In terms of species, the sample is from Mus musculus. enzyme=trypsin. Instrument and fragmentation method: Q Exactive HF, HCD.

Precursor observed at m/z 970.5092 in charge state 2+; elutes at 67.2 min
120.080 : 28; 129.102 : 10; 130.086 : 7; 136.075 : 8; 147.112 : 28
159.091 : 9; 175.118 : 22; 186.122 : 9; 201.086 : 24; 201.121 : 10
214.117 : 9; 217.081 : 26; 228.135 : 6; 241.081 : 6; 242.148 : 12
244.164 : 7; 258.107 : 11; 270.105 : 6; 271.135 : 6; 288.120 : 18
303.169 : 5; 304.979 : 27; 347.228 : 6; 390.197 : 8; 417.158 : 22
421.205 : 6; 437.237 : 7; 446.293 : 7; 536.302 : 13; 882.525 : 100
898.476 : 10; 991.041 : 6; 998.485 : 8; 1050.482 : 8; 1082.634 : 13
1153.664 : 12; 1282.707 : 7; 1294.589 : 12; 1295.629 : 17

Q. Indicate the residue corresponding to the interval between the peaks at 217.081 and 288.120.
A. Gap 71.039: alanine (A), residue mass 71.037.

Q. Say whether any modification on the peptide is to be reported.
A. No modifications to list.

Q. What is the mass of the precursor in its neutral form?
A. 1939.004 Da, calculated as (m/z − 1.00728) × 2.

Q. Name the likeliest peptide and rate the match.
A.
1. SEAELQEASLPPEIVTVK 0.99

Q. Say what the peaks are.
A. y1-H2O at 129.102; y1-NH3 at 130.086; y1 at 147.112; EA internal at 201.086; SL internal at 201.121; b2 at 217.081; LQ internal at 242.148; QE internal at 258.107; b3-H2O at 270.105; b3 at 288.120; y3 at 347.228; b4 at 417.158; LPPE internal at 437.237; y4 at 446.293; PPEIV internal at 536.302; y8 at 882.525; y10 at 1082.634; y11 at 1153.664; y12 at 1282.707

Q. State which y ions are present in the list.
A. y1, y3, y4, y8, y10, y11 and y12.

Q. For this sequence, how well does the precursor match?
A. Since the calculated m/z is 970.5148, the error works out to -5.7 ppm.